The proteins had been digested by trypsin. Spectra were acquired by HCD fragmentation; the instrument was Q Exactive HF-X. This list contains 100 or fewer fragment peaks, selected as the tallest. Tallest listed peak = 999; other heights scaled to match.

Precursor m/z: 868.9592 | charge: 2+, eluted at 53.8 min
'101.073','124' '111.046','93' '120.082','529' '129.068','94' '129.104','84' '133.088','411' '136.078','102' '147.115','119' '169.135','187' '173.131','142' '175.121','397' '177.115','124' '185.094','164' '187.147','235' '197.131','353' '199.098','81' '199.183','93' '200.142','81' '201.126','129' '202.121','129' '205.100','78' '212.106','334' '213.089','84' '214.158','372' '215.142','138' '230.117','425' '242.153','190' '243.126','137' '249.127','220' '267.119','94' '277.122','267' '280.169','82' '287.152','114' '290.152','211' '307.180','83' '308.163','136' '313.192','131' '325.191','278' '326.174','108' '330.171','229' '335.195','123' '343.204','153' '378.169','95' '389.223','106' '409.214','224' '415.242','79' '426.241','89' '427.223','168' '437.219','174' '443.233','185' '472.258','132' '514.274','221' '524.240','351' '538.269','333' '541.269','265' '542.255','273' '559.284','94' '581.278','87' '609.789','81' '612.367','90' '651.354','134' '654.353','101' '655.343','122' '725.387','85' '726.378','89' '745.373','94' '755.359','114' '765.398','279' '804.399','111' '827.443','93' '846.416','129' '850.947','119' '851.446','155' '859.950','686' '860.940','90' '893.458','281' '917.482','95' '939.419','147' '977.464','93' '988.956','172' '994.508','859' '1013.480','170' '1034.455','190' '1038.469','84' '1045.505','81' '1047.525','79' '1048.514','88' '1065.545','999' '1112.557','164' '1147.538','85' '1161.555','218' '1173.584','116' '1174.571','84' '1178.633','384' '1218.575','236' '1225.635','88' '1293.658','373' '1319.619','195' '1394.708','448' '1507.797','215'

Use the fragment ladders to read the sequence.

The precursor, m/z 868.9592 with charge state 2+, has neutral mass 1735.904 Da.

Beginning at water plus a proton (19.018), read the y ions from the C-terminus:
y1 175.121: +156.103 = R
y2 290.152: +115.031 = D
y3 437.219: +147.067 = F
y4 538.269: +101.050 = T
y5 651.354: +113.085 = L/I
y6 765.398: +114.044 = N
y7 893.458: +128.060 = Q
y8 994.508: +101.050 = T
y9 1065.545: +71.037 = A
y10 1178.633: +113.088 = L/I
y11 1293.658: +115.025 = D
y12 1394.708: +101.050 = T
y13 1507.797: +113.089 = L/I
From: last y ion; to: whole peptide (MH+); difference: 229.11 = a gap (could be Q + T, in either order)

From a start of one proton (1.007), the b ions read from the N-terminal end:
b2 230.117: +229.110 = a gap (could be Q + T, in either order)
b3 343.204: +113.087 = L/I
b5 559.284: +216.080 = a gap (could be C + L/I, or D + T, or E + S, in either order)

So far the sequence reads (229.110 Da)LTDLATQNLTFDR, with masses in place of the unread parts. L is written for L/I.

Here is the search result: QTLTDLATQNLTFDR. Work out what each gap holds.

QT accounts for the 229.110 gap (calc. 229.106).
Calculated mass 1735.874 Da; observed 1735.904 Da.

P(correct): 0.99
Marked peaks:
a1: 101.073
immonium F: 120.082
y1: 175.121
int. TL-CO: 187.147
int. TL-H2O: 197.131
a2: 202.121
b2-H2O: 212.106
b2-NH3: 213.089
int. TL: 215.142
b2: 230.117
int. TF: 249.127
y2: 290.152
b3-H2O: 325.191
b3-NH3: 326.174
int. LTD: 330.171
b3: 343.204
b4-H2O: 426.241
b4-NH3: 427.223
y3: 437.219
y4: 538.269
b5-H2O: 541.269
b5-NH3: 542.255
b5: 559.284
y5: 651.354
b6-H2O: 654.353
b6-NH3: 655.343
b7-H2O: 725.387
b7-NH3: 726.378
y6: 765.398
parent-H2O++: 859.950
y7: 893.458
y8: 994.508
y9-H2O: 1047.525
y9-NH3: 1048.514
y9: 1065.545
y10: 1178.633
y11: 1293.658
y12: 1394.708
y13: 1507.797
Likely interfering peptide: QIAFAVVGDGEAETGPSMTSWHSTK (3+, m/z 869.42): y1 147.115, b2 242.153, b3 313.192, y3 335.195, y4 472.258, y6 745.373, y7 846.416, y8 977.464, y10 1161.555, y11 1218.575, y12 1319.619